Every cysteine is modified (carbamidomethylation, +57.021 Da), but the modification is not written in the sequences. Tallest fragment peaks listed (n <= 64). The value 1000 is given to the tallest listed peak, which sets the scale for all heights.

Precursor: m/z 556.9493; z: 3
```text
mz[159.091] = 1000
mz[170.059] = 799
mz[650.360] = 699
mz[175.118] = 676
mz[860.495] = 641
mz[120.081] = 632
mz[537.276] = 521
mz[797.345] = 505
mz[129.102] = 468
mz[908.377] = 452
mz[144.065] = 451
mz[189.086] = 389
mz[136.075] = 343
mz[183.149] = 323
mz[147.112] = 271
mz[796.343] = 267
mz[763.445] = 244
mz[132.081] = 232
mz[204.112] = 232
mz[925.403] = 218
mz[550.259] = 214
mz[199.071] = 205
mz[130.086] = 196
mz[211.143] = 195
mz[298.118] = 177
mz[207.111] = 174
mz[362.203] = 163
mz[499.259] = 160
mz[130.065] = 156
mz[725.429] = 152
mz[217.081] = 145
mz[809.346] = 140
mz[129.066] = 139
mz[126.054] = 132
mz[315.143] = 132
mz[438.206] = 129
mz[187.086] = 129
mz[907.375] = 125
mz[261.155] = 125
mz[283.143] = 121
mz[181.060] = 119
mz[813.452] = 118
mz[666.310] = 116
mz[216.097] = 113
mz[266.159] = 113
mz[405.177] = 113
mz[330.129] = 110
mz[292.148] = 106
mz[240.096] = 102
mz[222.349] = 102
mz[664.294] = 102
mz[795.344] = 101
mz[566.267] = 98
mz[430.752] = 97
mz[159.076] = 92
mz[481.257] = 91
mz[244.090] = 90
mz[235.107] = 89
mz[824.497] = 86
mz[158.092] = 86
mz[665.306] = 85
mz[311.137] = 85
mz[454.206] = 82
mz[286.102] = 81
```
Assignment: HKGDQQDPLLSQFR
Estimated confidence: 99%
Other possibilities: none in contention
Modifications: none; Calculated mass: 1667.8380 Da; Precursor error: -7.1 ppm; Bonds covered: 8 of 13; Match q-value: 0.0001; From protein: Gem (Nuclear organelle) associated protein 4 (Gemin4, Q6P6L6); Position in protein: 170-183; Protein's organism: Mus musculus; Measured neutral mass: 1667.826 Da; Residues whose order the peaks leave open: H1-K2, G3-D4, Q6-D7, S11-F13
Identified fragments: y1 (175.118), y4 (537.276), y5 (650.360), y6 (763.445), y7 (860.495), y7++ (430.752), b2 (266.159), b4 (438.206), b5 (566.267), b7 (809.346), b7++ (405.177), y1-NH3 (158.092), immonium F (120.081)

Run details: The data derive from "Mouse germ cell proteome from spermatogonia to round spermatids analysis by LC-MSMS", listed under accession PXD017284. The sample analysed here came from Mus musculus. Conditions of this sample: material: male germ cells; fraction: fraction 2. Digestion was done with trypsin. Data were collected with HCD fragmentation on Q Exactive HF.